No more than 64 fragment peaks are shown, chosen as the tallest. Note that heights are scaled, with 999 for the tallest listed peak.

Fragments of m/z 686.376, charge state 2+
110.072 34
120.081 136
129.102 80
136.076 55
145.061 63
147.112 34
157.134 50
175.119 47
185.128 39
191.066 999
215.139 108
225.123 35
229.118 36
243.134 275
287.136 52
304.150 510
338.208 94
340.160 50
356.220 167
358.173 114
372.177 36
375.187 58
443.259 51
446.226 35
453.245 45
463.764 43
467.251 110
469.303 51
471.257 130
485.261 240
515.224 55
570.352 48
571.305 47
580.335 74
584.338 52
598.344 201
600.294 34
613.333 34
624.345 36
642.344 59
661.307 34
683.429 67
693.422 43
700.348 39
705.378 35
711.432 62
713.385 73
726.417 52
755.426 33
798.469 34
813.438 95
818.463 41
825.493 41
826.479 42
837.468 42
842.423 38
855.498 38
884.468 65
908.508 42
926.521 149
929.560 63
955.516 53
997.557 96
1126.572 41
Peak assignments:
int SG 145.061
int AL-CO 157.134
int AL 185.128
y1 191.066
a2 215.139
b2-H2O 225.123
b2 243.134
int SGAA 287.136
y2 304.150
b3-H2O 338.208
b3 356.220
y3 375.187
y4 446.226
b4-H2O 467.251
int LIEI 469.303
b4 485.261
a5 570.352
b5-H2O 580.335
b5 598.344
b6-H2O 693.422
b6 711.432
b7 798.469
b8-H2O 837.468
b9-H2O 908.508
b9 926.521
b10 997.557
Plausible peptides:
1. ELIEIISGAAALD[+57.0215]: 0.90
Modified residues: carbamidomethylation on D13 | Formula: C60H102N14O22 | Calculated monoisotopic mass: 1370.7293 Da | Bond coverage: 10 of 12 | Organism: Homo sapiens | Neutral mass: 1370.737 Da | Order not shown by the fragments: E1-L2, G8-A9

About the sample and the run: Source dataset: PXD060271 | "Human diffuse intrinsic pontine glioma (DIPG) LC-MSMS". Taxon: Homo sapiens. Peptides were generated by digestion with trypsin. Fragmentation: HCD; instrument: Q Exactive HF.